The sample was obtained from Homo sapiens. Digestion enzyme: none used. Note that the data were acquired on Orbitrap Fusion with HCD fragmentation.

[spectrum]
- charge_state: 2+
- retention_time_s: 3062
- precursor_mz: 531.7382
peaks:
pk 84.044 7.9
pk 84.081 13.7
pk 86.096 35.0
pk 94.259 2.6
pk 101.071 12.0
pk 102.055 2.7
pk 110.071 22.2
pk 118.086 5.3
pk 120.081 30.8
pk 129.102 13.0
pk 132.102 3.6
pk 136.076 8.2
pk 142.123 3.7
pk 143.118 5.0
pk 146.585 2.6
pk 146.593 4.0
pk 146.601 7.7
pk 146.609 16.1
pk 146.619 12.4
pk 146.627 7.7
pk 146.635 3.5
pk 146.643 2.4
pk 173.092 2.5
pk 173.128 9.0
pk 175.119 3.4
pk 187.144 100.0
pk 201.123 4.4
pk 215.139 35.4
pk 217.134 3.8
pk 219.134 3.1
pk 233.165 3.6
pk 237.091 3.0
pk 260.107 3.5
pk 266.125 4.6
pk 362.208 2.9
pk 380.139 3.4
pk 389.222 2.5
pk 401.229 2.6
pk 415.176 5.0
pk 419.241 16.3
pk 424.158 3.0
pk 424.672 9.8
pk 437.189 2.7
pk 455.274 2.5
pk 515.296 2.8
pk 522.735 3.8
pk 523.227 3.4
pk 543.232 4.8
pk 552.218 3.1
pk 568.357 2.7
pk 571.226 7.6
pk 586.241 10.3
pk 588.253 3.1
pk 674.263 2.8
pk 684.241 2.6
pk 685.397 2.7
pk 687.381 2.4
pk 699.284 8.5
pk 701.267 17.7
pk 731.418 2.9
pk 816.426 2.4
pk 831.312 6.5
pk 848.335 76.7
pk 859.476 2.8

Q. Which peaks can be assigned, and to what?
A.
415.18,y3
586.24,y5
701.27,y6
848.34,y7
424.67,y7²⁺
215.14,b2
362.21,b3
260.11,y2-H2O
684.24,y6-NH3
831.31,y7-NH3
187.14,a2
522.74,prec-H2O²⁺
523.23,prec-NH3²⁺
266.13,internal HQ
424.16,internal DGNH
437.19,internal GNHQ
84.04,immonium Q-NH3
86.10,immonium L/I
101.07,immonium Q
110.07,immonium H
120.08,immonium F

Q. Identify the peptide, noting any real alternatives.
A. TLFDGNHQM (confident)

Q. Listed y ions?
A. y3, y5, y6 and y7.

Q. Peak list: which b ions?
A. b2 and b3.